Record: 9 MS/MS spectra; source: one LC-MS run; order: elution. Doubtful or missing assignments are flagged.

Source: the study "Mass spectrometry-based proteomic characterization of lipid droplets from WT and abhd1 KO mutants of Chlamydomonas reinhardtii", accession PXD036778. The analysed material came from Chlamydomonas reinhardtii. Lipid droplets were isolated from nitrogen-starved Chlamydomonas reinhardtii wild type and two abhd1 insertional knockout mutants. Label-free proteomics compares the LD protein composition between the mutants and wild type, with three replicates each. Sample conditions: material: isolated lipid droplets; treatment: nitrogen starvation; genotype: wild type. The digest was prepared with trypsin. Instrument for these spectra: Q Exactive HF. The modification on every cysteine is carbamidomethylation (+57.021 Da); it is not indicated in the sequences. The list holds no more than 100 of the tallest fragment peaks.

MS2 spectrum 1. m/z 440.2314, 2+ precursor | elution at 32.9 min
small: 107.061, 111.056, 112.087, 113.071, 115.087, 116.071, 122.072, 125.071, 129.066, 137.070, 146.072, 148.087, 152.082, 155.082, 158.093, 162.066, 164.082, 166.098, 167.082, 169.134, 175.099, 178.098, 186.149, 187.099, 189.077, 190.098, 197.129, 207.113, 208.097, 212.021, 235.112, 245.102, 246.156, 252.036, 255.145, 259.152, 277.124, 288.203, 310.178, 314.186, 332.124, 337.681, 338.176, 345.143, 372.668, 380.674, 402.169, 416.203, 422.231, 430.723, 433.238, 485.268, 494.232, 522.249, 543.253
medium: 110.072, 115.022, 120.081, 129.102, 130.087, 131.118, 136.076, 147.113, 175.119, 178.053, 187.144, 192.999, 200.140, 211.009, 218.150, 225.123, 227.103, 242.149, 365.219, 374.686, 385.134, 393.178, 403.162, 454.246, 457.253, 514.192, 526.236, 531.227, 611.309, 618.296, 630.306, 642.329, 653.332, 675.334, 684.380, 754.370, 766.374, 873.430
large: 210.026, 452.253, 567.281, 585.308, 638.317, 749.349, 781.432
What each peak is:
  120.081 imm F
  129.102 y1-H2O
  130.087 y1-NH3
  147.113 y1
  200.140 y2-H2O
  218.150 y2
  225.123 b2-NH3
  242.149 b2
  365.219 y3
  374.686 y7-H2O++
  452.253 y4
  567.281 y5
  638.317 y6
  749.349 y7-NH3
  766.374 y7
Sequence: LQADSFAK 99%
Matched intensity: 41% | Backbone bonds with an ion: 7 of 7 | Neutral mass: 878.448 Da

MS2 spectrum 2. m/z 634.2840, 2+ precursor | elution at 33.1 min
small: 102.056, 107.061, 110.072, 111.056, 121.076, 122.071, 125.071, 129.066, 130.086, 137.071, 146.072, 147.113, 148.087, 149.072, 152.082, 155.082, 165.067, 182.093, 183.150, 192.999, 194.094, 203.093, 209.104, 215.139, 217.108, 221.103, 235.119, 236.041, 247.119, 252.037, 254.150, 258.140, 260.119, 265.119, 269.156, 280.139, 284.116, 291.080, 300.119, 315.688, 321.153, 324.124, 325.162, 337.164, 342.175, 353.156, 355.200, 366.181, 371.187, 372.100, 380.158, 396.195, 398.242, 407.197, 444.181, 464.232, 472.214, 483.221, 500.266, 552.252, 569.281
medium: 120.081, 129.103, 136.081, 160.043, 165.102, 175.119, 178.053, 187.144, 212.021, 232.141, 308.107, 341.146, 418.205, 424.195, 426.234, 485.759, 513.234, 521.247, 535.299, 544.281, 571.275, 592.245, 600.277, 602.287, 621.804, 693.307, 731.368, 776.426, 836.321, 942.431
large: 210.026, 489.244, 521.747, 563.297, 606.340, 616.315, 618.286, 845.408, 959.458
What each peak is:
  102.056 imm E
  120.081 imm F
  175.119 y1
  232.141 y2
  308.107 b2
  342.175 NNI internal
  418.205 y4
  472.214 y5-NH3
  489.244 y5
  600.277 y6-H2O
  618.286 y6
  731.368 y7
  845.408 y8
  942.431 y9-NH3
  959.458 y9
Sequence: FCNNIEAGEGR isolated at M+1 99%
Matched intensity: 34% | Backbone bonds with an ion: 8 of 10 | Neutral mass: 1266.553 Da (M+1 peak)

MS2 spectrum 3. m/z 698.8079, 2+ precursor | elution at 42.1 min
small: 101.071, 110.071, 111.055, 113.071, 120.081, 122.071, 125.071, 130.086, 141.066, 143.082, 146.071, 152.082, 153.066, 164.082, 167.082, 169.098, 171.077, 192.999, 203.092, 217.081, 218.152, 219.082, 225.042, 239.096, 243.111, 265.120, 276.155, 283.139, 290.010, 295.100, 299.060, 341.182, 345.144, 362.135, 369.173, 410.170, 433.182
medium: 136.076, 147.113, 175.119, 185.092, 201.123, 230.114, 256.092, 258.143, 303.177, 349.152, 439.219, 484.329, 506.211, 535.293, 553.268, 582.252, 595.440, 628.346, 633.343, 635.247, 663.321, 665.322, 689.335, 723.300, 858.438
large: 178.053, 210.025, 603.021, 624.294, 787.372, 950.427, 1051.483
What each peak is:
  101.071 a2
  111.055 b2-H2O
  130.086 y1-NH3
  136.076 imm Y
  147.113 y1
  217.081 TD internal
  230.114 b3
  258.143 y2-H2O
  265.120 TY internal
  276.155 y2
  345.144 b4
  349.152 YAN internal
  439.219 y3
  553.268 y4
  624.294 y5
  787.372 y6
  950.427 y7
  1051.483 y8
Sequence: AGTDTYYANYEK isolated at M+1 99%
Matched intensity: 45% | Backbone bonds with an ion: 9 of 11 | Neutral mass: 1395.601 Da (M+1 peak)

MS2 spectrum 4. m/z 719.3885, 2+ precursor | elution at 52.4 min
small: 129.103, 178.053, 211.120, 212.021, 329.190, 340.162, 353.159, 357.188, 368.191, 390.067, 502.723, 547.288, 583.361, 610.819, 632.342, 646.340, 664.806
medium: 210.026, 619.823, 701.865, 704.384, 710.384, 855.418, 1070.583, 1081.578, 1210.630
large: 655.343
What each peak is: -
Sequence: none found
Neutral mass: 1436.762 Da

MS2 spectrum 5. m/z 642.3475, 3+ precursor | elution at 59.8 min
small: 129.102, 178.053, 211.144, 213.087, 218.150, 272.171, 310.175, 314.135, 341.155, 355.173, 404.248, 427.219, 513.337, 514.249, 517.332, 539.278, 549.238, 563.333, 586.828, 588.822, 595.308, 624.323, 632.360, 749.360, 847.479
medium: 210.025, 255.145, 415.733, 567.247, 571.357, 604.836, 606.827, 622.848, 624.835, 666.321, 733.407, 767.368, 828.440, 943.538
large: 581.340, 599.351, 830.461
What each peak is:
  129.102 y1-H2O
  213.087 b2-H2O
  218.150 y2
  314.135 PTD internal
  404.248 y4
  415.733 y8++
  427.219 LPTD internal
  514.249 PTDLS internal
  517.332 y5
  539.278 b10-H2O++
  549.238 b5-H2O
  567.247 b5
  632.360 y6
  666.321 b6
  733.407 y7
  749.360 b7-H2O
  767.368 b7
  830.461 y8
  943.538 y9
Sequence: [Acetyl]-STAQHVTSKLPTDLSVAK 90%
Matched intensity: 30% | Backbone bonds with an ion: 10 of 17 | Neutral mass: 1924.021 Da

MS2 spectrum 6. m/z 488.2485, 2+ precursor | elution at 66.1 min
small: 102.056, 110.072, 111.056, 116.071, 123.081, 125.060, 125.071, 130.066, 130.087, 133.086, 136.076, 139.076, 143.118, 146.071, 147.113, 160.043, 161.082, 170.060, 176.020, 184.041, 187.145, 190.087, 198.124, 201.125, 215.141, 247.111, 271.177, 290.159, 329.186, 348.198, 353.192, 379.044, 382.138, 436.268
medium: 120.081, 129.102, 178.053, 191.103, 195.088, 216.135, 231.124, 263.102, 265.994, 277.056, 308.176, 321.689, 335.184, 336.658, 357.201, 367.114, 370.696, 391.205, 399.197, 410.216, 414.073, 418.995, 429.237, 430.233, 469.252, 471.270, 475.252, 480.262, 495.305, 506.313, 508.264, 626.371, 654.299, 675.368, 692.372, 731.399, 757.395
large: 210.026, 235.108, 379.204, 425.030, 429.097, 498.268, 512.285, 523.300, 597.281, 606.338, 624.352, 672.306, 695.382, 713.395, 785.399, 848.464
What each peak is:
  110.072 imm H
  120.081 imm F
  191.103 y2
  235.108 a2
  263.102 b2
  335.184 SKH-H2O internal
  336.658 b6++
  348.198 y7-H2O++
  353.192 SKH internal
  357.201 y7++
  410.216 SKHG internal
  436.268 KHGL internal
  480.262 y5-H2O
  498.268 y5
  597.281 b5-H2O
  626.371 y6
  654.299 b6-H2O
  672.306 b6
  695.382 y7-H2O
  713.395 y7
  785.399 b7
Sequence: DFSKHGLTA 95%
Matched intensity: 39% | Backbone bonds with an ion: 5 of 8 | Neutral mass: 974.482 Da

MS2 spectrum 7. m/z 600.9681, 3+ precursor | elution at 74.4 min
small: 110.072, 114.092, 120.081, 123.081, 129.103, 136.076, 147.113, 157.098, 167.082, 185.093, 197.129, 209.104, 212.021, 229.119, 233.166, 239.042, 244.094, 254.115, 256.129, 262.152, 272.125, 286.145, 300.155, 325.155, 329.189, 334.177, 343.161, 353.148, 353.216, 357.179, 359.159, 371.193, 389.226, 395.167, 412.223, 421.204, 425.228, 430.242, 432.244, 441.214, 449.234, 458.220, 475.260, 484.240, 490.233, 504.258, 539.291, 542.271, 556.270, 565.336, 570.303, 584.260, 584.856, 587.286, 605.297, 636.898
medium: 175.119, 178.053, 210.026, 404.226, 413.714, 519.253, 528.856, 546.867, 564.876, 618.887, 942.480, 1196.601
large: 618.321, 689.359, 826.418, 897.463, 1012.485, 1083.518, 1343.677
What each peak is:
  110.072 imm H
  120.081 imm F
  157.098 a2
  167.082 b2-H2O
  175.119 y1
  185.093 b2
  209.104 AH internal
  254.115 b3-H2O
  262.152 y2
  272.125 b3
  300.155 IAD internal
  334.177 SVF internal
  357.179 AVDA internal
  359.159 b4
  371.193 IADA internal
  395.167 ADAH internal
  404.226 y4
  413.714 y8++
  449.234 y9++
  458.220 b5
  519.253 y5
  542.271 y11++
  587.286 b6-H2O
  605.297 b6
  618.321 y6
  689.359 y7
  826.418 y8
  897.463 y9
  1012.485 y10
  1083.518 y11
  1196.601 y12
  1343.677 y13
Sequence: PSSSVFIADAHAVDAASR 99%
Matched intensity: 75% | Backbone bonds with an ion: 15 of 17 | Neutral mass: 1799.882 Da

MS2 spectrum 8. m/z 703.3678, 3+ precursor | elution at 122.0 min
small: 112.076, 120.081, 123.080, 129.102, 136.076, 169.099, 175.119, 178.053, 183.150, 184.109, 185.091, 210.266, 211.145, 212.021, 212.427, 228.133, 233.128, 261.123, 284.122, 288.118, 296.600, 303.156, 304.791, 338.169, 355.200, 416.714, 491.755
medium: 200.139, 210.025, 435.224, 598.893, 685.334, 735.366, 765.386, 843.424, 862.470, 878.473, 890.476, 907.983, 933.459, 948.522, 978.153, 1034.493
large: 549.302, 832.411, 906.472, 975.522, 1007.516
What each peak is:
  175.119 y1
  200.139 a2
  228.133 b2
  284.122 PAD internal
  416.714 y8++
  549.302 y5
  735.366 y7
  832.411 y8
  933.459 y9
  1034.493 y10
Sequence: NLLDRIM[Oxidation]SLTTPADVSSTR isolated at M+2 90%
Matched intensity: 32% | Backbone bonds with an ion: 7 of 18 | Neutral mass: 2107.082 Da (M+2 peak)

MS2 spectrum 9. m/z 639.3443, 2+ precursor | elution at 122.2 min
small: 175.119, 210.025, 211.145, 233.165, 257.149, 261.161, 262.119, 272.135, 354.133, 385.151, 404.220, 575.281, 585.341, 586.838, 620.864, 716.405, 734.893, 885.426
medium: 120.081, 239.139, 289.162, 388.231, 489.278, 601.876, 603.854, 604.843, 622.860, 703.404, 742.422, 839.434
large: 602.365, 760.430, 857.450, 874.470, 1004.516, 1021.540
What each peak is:
  120.081 imm F
  175.119 y1
  233.165 IF-CO internal
  239.139 b2-H2O
  257.149 b2
  261.161 IF internal
  404.220 b3
  857.450 y8-NH3
  874.470 y8
  1021.540 y9
Sequence: [Acetyl]-TIFGRAGMQVR 30%; alternatively another sequence or form 70%
Neutral mass: 1276.674 Da